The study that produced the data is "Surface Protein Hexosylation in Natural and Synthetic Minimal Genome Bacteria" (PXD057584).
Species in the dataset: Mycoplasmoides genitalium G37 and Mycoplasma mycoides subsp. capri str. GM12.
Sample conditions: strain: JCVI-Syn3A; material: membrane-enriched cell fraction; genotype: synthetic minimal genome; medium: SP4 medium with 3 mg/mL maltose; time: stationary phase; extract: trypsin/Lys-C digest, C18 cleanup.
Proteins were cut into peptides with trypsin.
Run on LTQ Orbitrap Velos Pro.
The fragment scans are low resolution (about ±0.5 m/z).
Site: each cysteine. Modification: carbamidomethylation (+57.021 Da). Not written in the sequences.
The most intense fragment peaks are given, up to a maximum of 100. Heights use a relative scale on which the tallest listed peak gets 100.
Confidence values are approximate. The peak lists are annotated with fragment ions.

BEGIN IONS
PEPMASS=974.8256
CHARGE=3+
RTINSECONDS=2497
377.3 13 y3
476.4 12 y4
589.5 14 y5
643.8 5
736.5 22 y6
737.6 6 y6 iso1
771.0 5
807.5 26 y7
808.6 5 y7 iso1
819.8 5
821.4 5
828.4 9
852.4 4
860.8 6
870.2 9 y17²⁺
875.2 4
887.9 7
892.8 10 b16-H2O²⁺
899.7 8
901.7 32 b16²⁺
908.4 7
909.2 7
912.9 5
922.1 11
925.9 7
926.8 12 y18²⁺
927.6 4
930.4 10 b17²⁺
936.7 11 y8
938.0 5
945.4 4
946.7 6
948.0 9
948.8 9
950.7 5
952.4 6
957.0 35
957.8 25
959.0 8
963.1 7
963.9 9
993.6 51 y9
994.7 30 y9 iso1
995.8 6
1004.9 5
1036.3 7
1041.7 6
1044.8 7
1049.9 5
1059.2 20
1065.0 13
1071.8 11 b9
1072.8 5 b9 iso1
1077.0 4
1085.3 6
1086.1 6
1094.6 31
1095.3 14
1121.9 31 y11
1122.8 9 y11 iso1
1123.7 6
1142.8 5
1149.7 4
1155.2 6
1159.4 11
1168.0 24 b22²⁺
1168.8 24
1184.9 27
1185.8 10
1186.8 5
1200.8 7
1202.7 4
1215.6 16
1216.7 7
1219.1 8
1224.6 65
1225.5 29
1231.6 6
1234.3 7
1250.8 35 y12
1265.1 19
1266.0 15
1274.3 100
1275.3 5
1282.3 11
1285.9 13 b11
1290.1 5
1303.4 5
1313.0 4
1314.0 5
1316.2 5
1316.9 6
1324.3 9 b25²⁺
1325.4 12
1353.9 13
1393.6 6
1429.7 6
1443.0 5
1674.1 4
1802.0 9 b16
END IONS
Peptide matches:
1. NFVYIHSPIITSNDAEGAGEAFLVTTR (confident, 99%)
Elemental formula: C131H200N34O42; Matched intensity: 33%; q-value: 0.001; From protein: Asparagine--tRNA ligase (asnS, Q6MUF2); Location: 148-174; Neutral mass: 2921.455 Da; Residues whose order the peaks leave open: N1-I9, S12-A15, T26-R27